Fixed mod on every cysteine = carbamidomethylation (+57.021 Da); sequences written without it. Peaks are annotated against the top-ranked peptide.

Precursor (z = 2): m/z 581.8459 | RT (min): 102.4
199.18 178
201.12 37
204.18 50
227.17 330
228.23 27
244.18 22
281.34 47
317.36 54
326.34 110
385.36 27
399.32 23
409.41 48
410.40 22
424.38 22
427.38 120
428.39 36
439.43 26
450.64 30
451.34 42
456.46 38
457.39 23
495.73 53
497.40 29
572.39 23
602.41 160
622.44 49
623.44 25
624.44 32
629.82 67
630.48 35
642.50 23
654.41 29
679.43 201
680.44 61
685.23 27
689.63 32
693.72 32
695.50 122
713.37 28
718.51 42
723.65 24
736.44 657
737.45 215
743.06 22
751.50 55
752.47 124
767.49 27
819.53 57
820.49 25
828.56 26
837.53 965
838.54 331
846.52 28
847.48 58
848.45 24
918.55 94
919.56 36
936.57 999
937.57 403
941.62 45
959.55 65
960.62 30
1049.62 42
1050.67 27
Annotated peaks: [(204.18, "y2 +GK"), (317.36, "y3 +L"), (622.44, "y6 +TGF"), (679.43, "y7 +G"), (736.44, "y8 +G"), (837.53, "y9 +T"), (936.57, "y10 +V"), (1049.62, "y11 +L"), (227.17, "b2 +IL"), (326.34, "b3 +V"), (427.38, "b4 +T"), (642.50, "b7 +GGT"), (846.52, "b9 +GF"), (959.55, "b10 +L"), (718.51, "y8-H2O"), (819.53, "y9-H2O"), (918.55, "y10-H2O"), (409.41, "b4-H2O"), (624.44, "b7-H2O"), (828.56, "b9-H2O"), (941.62, "b10-H2O"), (199.18, "a2"), (399.32, "a4"), (456.46, "a5"), (428.39, "b4 13C"), (623.44, "y6 13C"), (680.44, "y7 13C"), (737.45, "y8 13C"), (838.54, "y9 13C"), (937.57, "y10 13C"), (960.62, "b10 13C"), (1050.67, "y11 13C")]
Suggested sequence: ILVTGGTGFLGK
Assignment confidence: 99%
Lower-ranked matches: none close
Modified residues: none; Formula: C54H91N13O15; Share of listed intensity explained: 80%; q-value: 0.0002; Measured neutral mass: 1161.677 Da

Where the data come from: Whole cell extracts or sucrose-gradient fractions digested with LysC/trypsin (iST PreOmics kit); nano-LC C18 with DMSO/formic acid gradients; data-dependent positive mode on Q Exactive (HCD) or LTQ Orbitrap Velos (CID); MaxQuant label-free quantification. Sample details: organism: Bdellovibrio bacteriovorus; material: cells; extract: sucrose gradient top fraction (soluble cytosolic proteins); method: LTQ Orbitrap Velos, CID, 120 min stepped gradient. The enzyme used for digestion was trypsin. Which fragmentation method? CID. Fragments were measured at unit resolution, so match them within 0.5 m/z.